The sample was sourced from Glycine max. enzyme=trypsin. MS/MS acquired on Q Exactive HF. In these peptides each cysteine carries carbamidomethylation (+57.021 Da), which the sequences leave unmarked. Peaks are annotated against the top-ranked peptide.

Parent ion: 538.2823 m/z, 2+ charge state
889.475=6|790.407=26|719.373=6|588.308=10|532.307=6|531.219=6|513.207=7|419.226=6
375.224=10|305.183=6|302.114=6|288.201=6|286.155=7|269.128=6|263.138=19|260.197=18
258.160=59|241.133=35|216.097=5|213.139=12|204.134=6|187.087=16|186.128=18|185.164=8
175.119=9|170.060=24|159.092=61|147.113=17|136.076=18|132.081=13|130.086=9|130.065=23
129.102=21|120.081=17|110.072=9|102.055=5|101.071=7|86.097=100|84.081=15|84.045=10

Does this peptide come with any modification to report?
No modifications to list.

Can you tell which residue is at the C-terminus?
It is lysine (K).

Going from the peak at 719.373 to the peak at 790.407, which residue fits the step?
The residue mass of alanine (A) is 71.037, which matches the gap of 71.034.

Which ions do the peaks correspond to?
imm(L/I) 86.097; imm(W) 159.092; a2 258.160; y7 790.407; y1-H2O 129.102; y2 260.197; y1 147.113; imm(K-NH3) 84.081; y3 375.224; y1-NH3 130.086; b2 286.155; internal WD 302.114; y8 889.475; y6 719.373

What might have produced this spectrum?
WVAGTWDLK (high, 99%)

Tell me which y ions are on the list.
y1, y2, y3, y6, y7 and y8.

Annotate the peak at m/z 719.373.
m/z 719.373 represents y6, namely the last 6 residues (GTWDLK), charge 1+.

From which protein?
Lil3 protein (LOC100789538, I1K0W3), residues 111 to 119.